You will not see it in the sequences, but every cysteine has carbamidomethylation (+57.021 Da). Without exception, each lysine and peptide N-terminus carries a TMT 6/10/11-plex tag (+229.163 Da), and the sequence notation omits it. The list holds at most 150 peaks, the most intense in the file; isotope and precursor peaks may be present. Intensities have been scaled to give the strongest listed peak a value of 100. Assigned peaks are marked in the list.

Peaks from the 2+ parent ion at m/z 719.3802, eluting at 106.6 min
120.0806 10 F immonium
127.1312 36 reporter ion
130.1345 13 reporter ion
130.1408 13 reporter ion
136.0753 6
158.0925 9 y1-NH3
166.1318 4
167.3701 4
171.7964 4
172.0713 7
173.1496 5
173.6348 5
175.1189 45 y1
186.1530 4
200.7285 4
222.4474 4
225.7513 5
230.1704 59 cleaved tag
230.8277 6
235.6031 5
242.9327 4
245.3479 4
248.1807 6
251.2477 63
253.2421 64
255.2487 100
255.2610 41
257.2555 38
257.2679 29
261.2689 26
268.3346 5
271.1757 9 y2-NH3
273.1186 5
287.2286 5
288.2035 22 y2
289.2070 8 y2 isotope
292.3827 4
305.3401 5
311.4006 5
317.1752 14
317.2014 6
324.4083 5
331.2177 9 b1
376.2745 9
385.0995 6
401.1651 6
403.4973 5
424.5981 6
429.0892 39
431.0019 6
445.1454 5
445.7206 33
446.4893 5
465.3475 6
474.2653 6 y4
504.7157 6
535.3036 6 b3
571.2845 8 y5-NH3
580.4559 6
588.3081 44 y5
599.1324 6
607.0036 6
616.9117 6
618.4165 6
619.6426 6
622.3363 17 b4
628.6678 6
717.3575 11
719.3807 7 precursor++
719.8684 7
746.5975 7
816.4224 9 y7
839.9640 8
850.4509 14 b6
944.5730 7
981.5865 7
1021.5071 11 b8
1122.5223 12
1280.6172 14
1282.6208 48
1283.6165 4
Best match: TGFSLDNGELR
Certainty: 99%
Molecular formula: C59[13C]4H101N16[15N]O21 | Calculated mass: 1436.7462 Da | Mass error: -0.3 ppm | Intensity explained: 31% | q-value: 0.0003 | Source protein: NSFL1 cofactor p47 (A0A3Q2E0T4) | Position in protein: 190-200 | Precursor neutral mass: 1436.746 Da | Residues whose order the peaks leave open: G2-F3, L5-D6

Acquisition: Organism of origin: Cyprinodon variegatus. Conditions of this sample: run type: fraction series; material: liver; sex: male; TMT mix: 5 ethinyl estradiol 100 ng/L pools and 5 solvent control (DMSO) pools; time: 7 days exposure. Protease for the digest: trypsin. Instrument: LTQ Orbitrap Elite.